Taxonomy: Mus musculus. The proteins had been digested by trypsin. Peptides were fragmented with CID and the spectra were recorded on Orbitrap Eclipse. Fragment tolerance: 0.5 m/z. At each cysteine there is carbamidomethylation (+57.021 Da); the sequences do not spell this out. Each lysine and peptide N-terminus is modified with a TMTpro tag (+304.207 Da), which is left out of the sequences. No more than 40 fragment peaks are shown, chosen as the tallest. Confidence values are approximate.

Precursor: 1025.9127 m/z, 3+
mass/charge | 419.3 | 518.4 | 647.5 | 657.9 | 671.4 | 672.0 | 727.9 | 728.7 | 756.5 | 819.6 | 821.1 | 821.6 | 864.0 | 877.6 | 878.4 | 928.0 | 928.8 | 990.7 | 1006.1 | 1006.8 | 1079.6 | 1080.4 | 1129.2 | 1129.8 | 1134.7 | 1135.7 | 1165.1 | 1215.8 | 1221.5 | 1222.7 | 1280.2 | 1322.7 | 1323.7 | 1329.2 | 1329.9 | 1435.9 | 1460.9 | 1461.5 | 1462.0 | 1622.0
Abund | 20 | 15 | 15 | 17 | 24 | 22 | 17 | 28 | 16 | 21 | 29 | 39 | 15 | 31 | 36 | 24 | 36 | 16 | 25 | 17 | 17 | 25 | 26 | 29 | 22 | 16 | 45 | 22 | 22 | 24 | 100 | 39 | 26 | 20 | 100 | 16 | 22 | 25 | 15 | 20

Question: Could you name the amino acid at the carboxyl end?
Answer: R (arginine).

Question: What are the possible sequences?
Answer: KLTVSGFLGELTSSEVATEVPFR [very high]

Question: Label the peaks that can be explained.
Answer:
1280.2  b19²⁺
1165.1  b17²⁺
1322.7  y12
877.6  b11²⁺
821.1  b10²⁺
1323.7  y12+i
1129.2  b16²⁺
1006.1  b14-H2O²⁺
928.0  b12²⁺
671.4  b7²⁺
1134.7  y10
1221.5  y11
819.6  y7
419.3  y3
1329.2  b20²⁺
1622.0  y15
1079.6  b15²⁺
727.9  b8²⁺
756.5  b9²⁺
1135.7  y10+i
1435.9  y13
647.5  y5
518.4  y4

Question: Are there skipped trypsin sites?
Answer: 1; cleavage was missed after K1.

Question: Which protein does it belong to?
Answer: S-arrestin (Sag, P20443), residues 333 to 355.

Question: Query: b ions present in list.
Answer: b7, b8, b9, b10, b11, b12, b15, b16, b17, b19 and b20.